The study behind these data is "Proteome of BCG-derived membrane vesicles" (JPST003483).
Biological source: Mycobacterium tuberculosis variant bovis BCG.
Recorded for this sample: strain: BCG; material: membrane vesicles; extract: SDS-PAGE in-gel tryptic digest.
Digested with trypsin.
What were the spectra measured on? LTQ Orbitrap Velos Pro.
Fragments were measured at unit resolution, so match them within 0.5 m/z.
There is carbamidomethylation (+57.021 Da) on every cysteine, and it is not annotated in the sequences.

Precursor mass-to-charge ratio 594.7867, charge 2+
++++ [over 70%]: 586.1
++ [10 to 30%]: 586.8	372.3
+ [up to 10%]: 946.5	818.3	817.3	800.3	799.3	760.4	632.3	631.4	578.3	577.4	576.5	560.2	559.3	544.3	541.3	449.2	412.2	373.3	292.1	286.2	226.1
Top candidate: QNWESGDPKK [99%]
Modified residues: none | Molecular formula: C51H77N15O18 | Calculated mass: 1187.5571 Da | Mass error: +1.5 ppm | From protein: ATP synthase subunit alpha (atpA, P9WPU7) | Protein positions: 191-200 | Organism: Mycobacterium tuberculosis | Order not fixed by the main ion series: Q1-W3, S5-D7, P8-K10
Explained peaks: 372.3 -> y3, 631.4 -> y6, 760.4 -> y7, 817.3 -> b7, 226.1 -> b2-NH3, 412.2 -> b3-NH3, 799.3 -> b7-H2O, 586.1 -> parent-H2O++, 586.8 -> parent-NH3++, 373.3 -> y3 13C, 632.3 -> y6 13C, 818.3 -> b7 13C